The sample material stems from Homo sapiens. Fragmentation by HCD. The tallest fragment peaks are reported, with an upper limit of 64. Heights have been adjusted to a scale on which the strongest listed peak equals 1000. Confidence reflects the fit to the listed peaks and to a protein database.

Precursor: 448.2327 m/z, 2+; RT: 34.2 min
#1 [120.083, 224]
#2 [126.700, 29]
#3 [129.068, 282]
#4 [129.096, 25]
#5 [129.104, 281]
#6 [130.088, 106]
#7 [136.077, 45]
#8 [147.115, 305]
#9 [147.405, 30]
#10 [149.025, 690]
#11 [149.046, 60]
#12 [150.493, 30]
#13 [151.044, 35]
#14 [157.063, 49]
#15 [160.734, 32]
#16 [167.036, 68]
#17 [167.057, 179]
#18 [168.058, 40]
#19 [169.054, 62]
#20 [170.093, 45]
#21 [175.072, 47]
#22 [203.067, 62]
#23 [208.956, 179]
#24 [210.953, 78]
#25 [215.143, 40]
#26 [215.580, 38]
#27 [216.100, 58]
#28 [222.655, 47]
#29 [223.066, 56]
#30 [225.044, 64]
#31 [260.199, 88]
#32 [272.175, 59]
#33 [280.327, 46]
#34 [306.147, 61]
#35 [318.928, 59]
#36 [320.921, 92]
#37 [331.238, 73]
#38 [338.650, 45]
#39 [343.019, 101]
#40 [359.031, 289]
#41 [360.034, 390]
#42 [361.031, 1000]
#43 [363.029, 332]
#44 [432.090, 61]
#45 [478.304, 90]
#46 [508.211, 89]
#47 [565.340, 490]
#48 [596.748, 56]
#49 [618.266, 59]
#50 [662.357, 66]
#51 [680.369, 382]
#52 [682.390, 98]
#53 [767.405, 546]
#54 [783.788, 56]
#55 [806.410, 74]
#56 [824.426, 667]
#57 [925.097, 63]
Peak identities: 147.115 is y1; 260.199 is y2; 331.238 is y3; 478.304 is y4; 565.340 is y5; 680.369 is y6; 767.405 is y7; 824.426 is y8; 129.068 is b2; 216.100 is b3; 129.104 is y1-18; 130.088 is y1-17; 662.357 is y6-18; 806.410 is y8-18; 618.266 is b7-18; 306.147 is internal SFA; 120.083 is imm. F
Candidates:
1) AGSDSFALK	99%
Calculated mass: 894.4447 Da
Error: +6.9 ppm
Explained intensity: 44%
Observed mass: 894.451 Da